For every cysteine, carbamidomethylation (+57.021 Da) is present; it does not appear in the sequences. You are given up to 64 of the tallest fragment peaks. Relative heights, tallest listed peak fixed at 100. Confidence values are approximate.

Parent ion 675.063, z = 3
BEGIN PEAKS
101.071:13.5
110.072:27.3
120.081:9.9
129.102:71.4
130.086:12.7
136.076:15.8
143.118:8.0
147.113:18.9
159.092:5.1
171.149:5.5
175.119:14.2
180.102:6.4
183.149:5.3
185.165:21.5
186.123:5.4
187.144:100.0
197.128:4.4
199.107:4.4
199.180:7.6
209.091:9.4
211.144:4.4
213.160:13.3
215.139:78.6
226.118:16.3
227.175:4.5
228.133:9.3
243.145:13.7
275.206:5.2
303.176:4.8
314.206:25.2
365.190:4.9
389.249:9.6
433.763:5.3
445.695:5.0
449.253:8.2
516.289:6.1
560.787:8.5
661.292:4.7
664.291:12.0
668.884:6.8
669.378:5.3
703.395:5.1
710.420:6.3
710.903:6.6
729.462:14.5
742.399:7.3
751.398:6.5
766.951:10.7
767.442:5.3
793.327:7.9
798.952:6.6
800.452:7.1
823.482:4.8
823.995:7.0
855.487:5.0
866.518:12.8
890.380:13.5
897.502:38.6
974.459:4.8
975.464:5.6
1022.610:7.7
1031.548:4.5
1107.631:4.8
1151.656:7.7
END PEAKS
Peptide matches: {"TLVLLM(ox)GKEGVHGGLINKK": "99%"}
Modifications: oxidation on M6
Elemental formula: C90H159N25O25S
Share of listed intensity explained: 64%
From protein: Profilin-1 (PFN1, P07737)
Protein's organism: Homo sapiens
Measured neutral mass: 2022.167 Da
What each peak is:
BEGIN PEAKS
101.071:13.5 ?
110.072:27.3 imm H
120.081:9.9 ?
129.102:71.4 y1-H2O
130.086:12.7 y1-NH3
136.076:15.8 ?
143.118:8.0 ?
147.113:18.9 y1
159.092:5.1 ?
171.149:5.5 ?
175.119:14.2 ?
180.102:6.4 ?
183.149:5.3 ?
185.165:21.5 int(LV-CO)
186.123:5.4 int(GK)
187.144:100.0 a2
197.128:4.4 b2-H2O
199.107:4.4 ?
199.180:7.6 int(LL-CO)
209.091:9.4 ?
211.144:4.4 ?
213.160:13.3 int(LV)
215.139:78.6 b2
226.118:16.3 ?
227.175:4.5 int(LL)
228.133:9.3 int(IN)
243.145:13.7 int(NK)
275.206:5.2 y2
303.176:4.8 ?
314.206:25.2 b3
365.190:4.9 int(HGGL)
389.249:9.6 y3
433.763:5.3 y8++
445.695:5.0 ?
449.253:8.2 ?
516.289:6.1 ?
560.787:8.5 ?
661.292:4.7 ?
664.291:12.0 ?
668.884:6.8 y13++
669.378:5.3 precursor-NH3+++
703.395:5.1 ?
710.420:6.3 ?
710.903:6.6 ?
729.462:14.5 y7
742.399:7.3 y14++
751.398:6.5 ?
766.951:10.7 y15-CH4SO++
767.442:5.3 ?
793.327:7.9 ?
798.952:6.6 y15++
800.452:7.1 ?
823.482:4.8 ?
823.995:7.0 ?
855.487:5.0 y16++
866.518:12.8 y8
890.380:13.5 ?
897.502:38.6 ?
974.459:4.8 ?
975.464:5.6 ?
1022.610:7.7 y10
1031.548:4.5 ?
1107.631:4.8 ?
1151.656:7.7 y11
END PEAKS

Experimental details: The specimen is from Homo sapiens. Digestion: trypsin. Precursors were fragmented using HCD.